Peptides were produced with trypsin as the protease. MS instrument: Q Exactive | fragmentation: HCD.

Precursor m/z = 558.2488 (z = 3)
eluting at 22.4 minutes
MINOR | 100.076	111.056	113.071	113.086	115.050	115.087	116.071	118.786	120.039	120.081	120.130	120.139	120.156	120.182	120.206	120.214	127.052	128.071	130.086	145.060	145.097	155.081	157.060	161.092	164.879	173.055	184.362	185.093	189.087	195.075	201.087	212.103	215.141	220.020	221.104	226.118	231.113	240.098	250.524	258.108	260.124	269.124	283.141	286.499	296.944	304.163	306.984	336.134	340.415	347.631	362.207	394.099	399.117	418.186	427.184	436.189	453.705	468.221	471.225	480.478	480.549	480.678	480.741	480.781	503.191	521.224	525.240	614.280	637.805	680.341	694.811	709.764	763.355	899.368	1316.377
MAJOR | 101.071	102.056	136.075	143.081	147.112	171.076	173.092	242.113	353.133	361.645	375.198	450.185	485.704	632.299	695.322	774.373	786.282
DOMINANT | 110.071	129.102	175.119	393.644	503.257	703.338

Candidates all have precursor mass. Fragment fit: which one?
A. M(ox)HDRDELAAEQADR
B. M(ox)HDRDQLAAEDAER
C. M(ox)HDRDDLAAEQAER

Select C (M(ox)HDRDDLAAEQAER). Matched fragment ions of the b and y series: 4 for A, 6 for B and 15 for C.

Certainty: 98%
Fragment assignments: y1 +R (175.119) | y2 +E (304.163) | y3 +A (375.198) | y4 +Q (503.257) | y5 +E (632.299) | y6 +A (703.338) | y7 +A (774.373) | y13++ (763.355) | b5++ (336.134) | b6 +D (786.282) | b6++ (393.644) | b7 +L (899.368) | b7++ (450.185) | b8++ +A (485.704) | b9++ +A (521.224) | b2-CH4SO (221.104) | Q immonium (101.071) | E immonium (102.056) | H immonium (110.071)